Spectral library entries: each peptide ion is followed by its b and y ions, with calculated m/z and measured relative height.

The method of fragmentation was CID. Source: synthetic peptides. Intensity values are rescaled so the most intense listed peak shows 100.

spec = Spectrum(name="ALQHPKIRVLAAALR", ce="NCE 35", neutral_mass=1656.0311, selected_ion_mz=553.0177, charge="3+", peaks=[(175.1190,2.87,"y1"),(185.1284,1.66,"b2"),(251.1608,0.22,"y5 2+"),(274.1530,0.74,"b5 2+"),(288.2030,0.82,"y2"),(313.1870,2.14,"b3"),(338.2005,1.13,"b6 2+"),(357.2371,0.75,"y7 2+"),(359.2401,0.81,"y3"),(430.2773,2.42,"y4"),(435.2876,4.86,"y8 2+"),(450.2459,7.64,"b4"),(472.7931,2.54,"b8 2+"),(491.8297,11.12,"y9 2+"),(501.3144,6.07,"y5"),(522.3273,4.69,"b9 2+"),(547.2987,2.23,"b5"),(555.8771,0.50,"y10 2+"),(578.8693,2.89,"b10 2+"),(604.4035,100.00,"y11 2+"),(614.3879,4.00,"b11 2+"),(614.3984,4.00,"y6"),(649.9064,1.45,"b12 2+"),(672.9330,64.40,"y12 2+"),(675.3937,2.14,"b6"),(685.4250,5.06,"b13 2+"),(713.4669,2.25,"y7"),(736.9623,36.33,"y13 2+"),(741.9670,6.41,"b14 2+"),(788.4777,0.62,"b7"),(793.5043,0.39,"y14 2+"),(869.5679,0.79,"y8"),(1110.7469,0.08,"y10"),(1298.8055,0.12,"b12")])

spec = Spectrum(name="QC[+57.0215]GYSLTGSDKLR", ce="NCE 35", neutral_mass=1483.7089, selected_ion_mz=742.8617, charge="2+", peaks=[(288.2030,8.53,"y2"),(289.0965,7.09,"b2"),(338.1928,4.19,"y6 2+"),(346.1180,5.40,"b3"),(388.7167,3.12,"y7 2+"),(416.2980,59.33,"y3"),(445.2587,4.05,"y8 2+"),(488.7747,11.19,"y9 2+"),(509.1813,12.34,"b4"),(531.3250,16.92,"y4"),(570.3064,8.10,"y10 2+"),(596.2133,14.38,"b5"),(598.8171,30.15,"y11 2+"),(599.2639,30.15,"b11 2+"),(618.3569,9.94,"y5"),(675.3784,78.91,"y6"),(709.2974,11.96,"b6"),(776.4261,100.00,"y7"),(810.3451,6.73,"b7"),(867.3665,2.51,"b8"),(889.5101,27.56,"y8"),(954.3986,3.94,"b9"),(976.5422,63.53,"y9"),(1069.4255,12.29,"b10"),(1139.6055,12.13,"y10"),(1196.6270,28.15,"y11"),(1197.5205,31.18,"b11"),(1310.6045,9.83,"b12"),(1356.6576,4.60,"y12")])

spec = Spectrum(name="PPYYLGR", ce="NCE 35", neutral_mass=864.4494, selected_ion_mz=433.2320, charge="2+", peaks=[(175.1190,1.44,"y1"),(195.1128,2.82,"b2"),(232.1404,2.64,"y2"),(336.1792,1.35,"y5 2+"),(345.2245,8.76,"y3"),(358.1761,2.65,"b3"),(384.7056,100.00,"y6 2+"),(508.2878,20.14,"y4"),(521.2394,1.53,"b4"),(634.3235,1.99,"b5"),(671.3511,23.33,"y5"),(691.3450,1.57,"b6"),(768.4039,50.29,"y6")])

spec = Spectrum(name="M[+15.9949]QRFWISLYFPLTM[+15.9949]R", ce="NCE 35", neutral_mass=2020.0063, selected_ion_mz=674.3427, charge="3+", peaks=[(212.1047,0.27,"y3 2+"),(276.1013,2.86,"b2"),(290.1390,0.54,"b4 2+"),(317.1731,15.82,"y5 2+"),(322.1544,2.22,"y2"),(383.1787,1.88,"b5 2+"),(390.7073,20.02,"y6 2+"),(423.2020,6.18,"y3"),(432.2024,4.22,"b3"),(439.7207,4.90,"b6 2+"),(472.2390,9.51,"y7 2+"),(483.2367,7.87,"b7 2+"),(528.7809,5.97,"y8 2+"),(536.2861,5.91,"y4"),(539.7787,36.38,"b8 2+"),(572.2970,7.77,"y9 2+"),(579.2708,16.08,"b4"),(621.3104,80.47,"b9 2+"),(628.8390,5.66,"y10 2+"),(633.3389,100.00,"y5"),(694.8446,61.87,"b10 2+"),(743.3710,5.32,"b11 2+"),(765.3501,5.96,"b5"),(780.4073,58.11,"y6"),(795.4129,3.86,"y12 2+"),(799.9130,6.74,"b12 2+"),(850.4369,5.78,"b13 2+"),(873.4634,6.78,"y13 2+"),(878.4341,9.68,"b6"),(923.9546,2.39,"b14 2+"),(937.4927,1.74,"y14 2+"),(943.4706,31.40,"y7"),(965.4662,4.29,"b7"),(1056.5547,1.57,"y8"),(1078.5503,9.28,"b8"),(1143.5867,3.52,"y9"),(1241.6135,6.06,"b9"),(1388.6820,4.10,"b10")])

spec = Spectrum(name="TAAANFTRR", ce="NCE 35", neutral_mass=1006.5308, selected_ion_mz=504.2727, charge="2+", peaks=[(173.0921,65.23,"b2"),(175.1190,76.07,"y1"),(244.1292,55.22,"b3"),(290.1717,5.00,"y4 2+"),(315.1663,14.44,"b4"),(331.2201,9.33,"y2"),(347.1932,14.97,"y5 2+"),(382.7117,30.03,"y6 2+"),(417.2169,5.58,"b8 2+"),(418.2303,85.25,"y7 2+"),(429.2092,7.07,"b5"),(432.2677,20.92,"y3"),(453.7488,49.24,"y8 2+"),(576.2776,5.83,"b6"),(579.3362,18.53,"y4"),(677.3253,30.57,"b7"),(693.3791,21.95,"y5"),(764.4162,10.49,"y6"),(833.4265,100.00,"b8"),(835.4533,12.02,"y7"),(906.4904,0.17,"y8")])

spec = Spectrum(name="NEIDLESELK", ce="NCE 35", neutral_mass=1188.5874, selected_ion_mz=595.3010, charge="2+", peaks=[(244.0928,31.52,"b2"),(260.1969,3.36,"y2"),(357.1768,31.08,"b3"),(389.2395,2.51,"y3"),(417.2162,0.04,"y7 2+"),(472.2038,7.79,"b4"),(473.7582,0.81,"y8 2+"),(476.2715,16.14,"y4"),(538.2795,1.55,"y9 2+"),(585.2878,7.15,"b5"),(605.3141,13.10,"y5"),(714.3304,6.34,"b6"),(718.3981,11.61,"y6"),(801.3625,2.27,"b7"),(833.4251,73.34,"y7"),(930.4051,2.54,"b8"),(946.5092,100.00,"y8"),(1043.4891,4.57,"b9"),(1075.5518,0.65,"y9")])

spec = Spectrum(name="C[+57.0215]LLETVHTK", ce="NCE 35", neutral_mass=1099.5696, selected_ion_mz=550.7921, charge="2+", peaks=[(242.6475,0.57,"y4 2+"),(248.1605,10.25,"y2"),(274.1220,32.08,"b2"),(293.1714,0.05,"y5 2+"),(385.2194,11.72,"y3"),(387.2061,31.42,"b3"),(414.2347,1.86,"y7 2+"),(427.2155,0.29,"b7 2+"),(470.7767,1.60,"y8 2+"),(477.7393,0.91,"b8 2+"),(484.2878,10.31,"y4"),(516.2487,9.98,"b4"),(585.3355,27.00,"y5"),(617.2963,3.25,"b5"),(714.3781,52.64,"y6"),(716.3647,2.60,"b6"),(827.4622,100.00,"y7"),(853.4236,13.37,"b7"),(940.5462,2.00,"y8"),(954.4713,6.29,"b8")])

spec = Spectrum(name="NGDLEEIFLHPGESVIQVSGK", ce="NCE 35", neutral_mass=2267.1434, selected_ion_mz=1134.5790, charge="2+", peaks=[(390.2347,2.36,"y4"),(400.1827,0.54,"b4"),(502.2746,0.58,"y10 2+"),(518.2933,3.56,"y5"),(529.2253,1.54,"b5"),(550.8010,0.24,"y11 2+"),(619.3304,0.40,"y12 2+"),(631.3774,4.88,"y6"),(633.3117,0.23,"b11 2+"),(658.2679,3.29,"b6"),(661.8224,0.13,"b12 2+"),(726.3437,1.72,"b13 2+"),(730.4457,1.26,"y7"),(749.4066,0.50,"y14 2+"),(771.3519,6.17,"b7"),(805.9487,1.08,"y15 2+"),(817.4778,6.96,"y8"),(819.3939,0.77,"b15 2+"),(875.9360,1.00,"b16 2+"),(918.4203,8.23,"b8"),(934.9913,1.25,"y17 2+"),(946.5204,2.12,"y9"),(1003.5419,11.86,"y10"),(1031.5044,9.33,"b9"),(1033.0155,4.14,"b19 2+"),(1100.5946,100.00,"y11"),(1168.5634,46.63,"b10"),(1237.6536,43.24,"y12"),(1265.6161,1.21,"b11"),(1322.6376,0.80,"b12"),(1350.7375,17.29,"y13"),(1451.6802,3.52,"b13"),(1497.8060,27.10,"y14"),(1538.7122,0.96,"b14"),(1610.8900,5.95,"y15"),(1637.7805,3.57,"b15"),(1739.9326,3.15,"y16"),(1750.8646,7.91,"b16"),(1878.9232,4.82,"b17"),(1977.9916,8.41,"b18"),(1982.0593,0.13,"y18")])

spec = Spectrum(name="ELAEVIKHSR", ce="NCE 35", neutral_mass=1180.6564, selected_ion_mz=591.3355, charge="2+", peaks=[(175.1190,3.65,"y1"),(243.1339,6.32,"b2"),(262.1510,13.42,"y2"),(314.1711,4.31,"b3"),(320.6981,0.78,"y5 2+"),(370.2323,6.16,"y6 2+"),(392.2342,0.22,"b7 2+"),(399.2099,72.61,"y3"),(434.7536,13.89,"y7 2+"),(443.2137,9.31,"b4"),(470.2722,53.76,"y8 2+"),(504.2797,1.25,"b9 2+"),(527.3049,100.00,"y4"),(542.2820,22.31,"b5"),(640.3889,59.81,"y5"),(655.3661,18.29,"b6"),(739.4573,41.06,"y6"),(783.4611,4.86,"b7"),(868.4999,27.10,"y7"),(920.5200,2.73,"b8"),(939.5370,26.83,"y8"),(1007.5520,5.77,"b9"),(1052.6211,1.65,"y9")])

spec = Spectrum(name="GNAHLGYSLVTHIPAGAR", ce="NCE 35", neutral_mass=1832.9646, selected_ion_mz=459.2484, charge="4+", peaks=[(152.0924,0.21,"y3 2+"),(172.0717,3.92,"b2"),(175.1190,1.62,"y1"),(236.1373,57.91,"y5 2+"),(241.1416,0.37,"y7 3+"),(243.1088,1.70,"b3"),(246.1561,0.81,"y2"),(247.1295,0.25,"b5 2+"),(274.8242,0.76,"y8 3+"),(292.6794,2.86,"y6 2+"),(303.1775,8.39,"y3"),(307.8470,16.11,"y9 3+"),(345.5417,27.10,"y10 3+"),(357.1719,12.55,"b7 2+"),(361.2088,33.69,"y7 2+"),(374.2146,41.41,"y4"),(374.5524,41.41,"y11 3+"),(380.1677,4.55,"b4"),(400.6879,15.45,"b8 2+"),(411.7327,100.00,"y8 2+"),(417.5474,5.40,"b12 3+"),(428.9068,6.79,"y12 3+"),(461.2669,2.84,"y9 2+"),(471.2674,99.80,"y5"),(485.6087,1.30,"y14 3+"),(487.5930,3.58,"b14 3+"),(493.2518,5.49,"b5"),(506.7642,24.21,"b10 2+"),(511.2720,3.80,"b15 3+"),(517.8089,39.79,"y10 2+"),(530.2792,0.88,"b16 3+"),(531.2950,7.10,"y15 3+"),(550.2732,4.85,"b6"),(553.9583,1.25,"b17 3+"),(557.2880,2.76,"b11 2+"),(561.3250,29.93,"y11 2+"),(584.3515,15.61,"y6"),(625.8174,37.67,"b12 2+"),(642.8566,4.53,"y12 2+"),(671.3673,1.58,"y13 2+"),(682.3595,38.48,"b13 2+"),(713.3365,21.73,"b7"),(721.4104,3.53,"y7"),(727.9094,1.05,"y14 2+"),(766.4044,0.95,"b15 2+"),(800.3686,11.92,"b8"),(822.4581,0.72,"y8"),(830.4337,0.20,"b17 2+"),(888.9788,0.07,"y17 2+"),(913.4526,4.69,"b9"),(1012.5211,0.20,"b10")])

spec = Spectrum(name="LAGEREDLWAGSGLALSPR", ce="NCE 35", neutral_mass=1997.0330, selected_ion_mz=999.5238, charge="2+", peaks=[(359.2037,2.66,"y3"),(371.1925,0.78,"b4"),(429.2456,0.39,"y9 2+"),(472.2878,2.24,"y4"),(527.2936,6.02,"b5"),(535.7669,0.37,"b9 2+"),(543.3250,4.28,"y5"),(571.2855,0.57,"b10 2+"),(599.7962,0.94,"b11 2+"),(614.3458,1.14,"y12 2+"),(643.3122,0.92,"b12 2+"),(656.3362,8.23,"b6"),(656.4090,8.23,"y6"),(671.8229,0.98,"b13 2+"),(671.8593,0.98,"y13 2+"),(713.4304,6.22,"y7"),(728.3650,2.41,"b14 2+"),(736.3806,3.15,"y14 2+"),(763.8835,1.11,"b15 2+"),(771.3632,85.30,"b7"),(800.4625,5.63,"y8"),(820.4255,1.92,"b16 2+"),(857.4839,19.79,"y9"),(878.9525,1.76,"y16 2+"),(884.4472,10.16,"b8"),(912.4680,1.79,"b18 2+"),(928.5211,25.12,"y10"),(942.9818,8.31,"y18 2+"),(1070.5265,8.07,"b9"),(1114.6003,25.63,"y11"),(1141.5636,8.51,"b10"),(1198.5851,4.50,"b11"),(1227.6844,100.00,"y12"),(1285.6172,3.28,"b12"),(1342.6385,16.24,"b13"),(1342.7114,16.24,"y13"),(1455.7227,5.00,"b14"),(1471.7540,9.01,"y14"),(1526.7598,5.91,"b15"),(1627.8551,0.05,"y15"),(1639.8439,8.31,"b16"),(1726.8759,7.14,"b17"),(1756.8977,0.26,"y16"),(1813.9192,0.09,"y17"),(1823.9286,2.25,"b18")])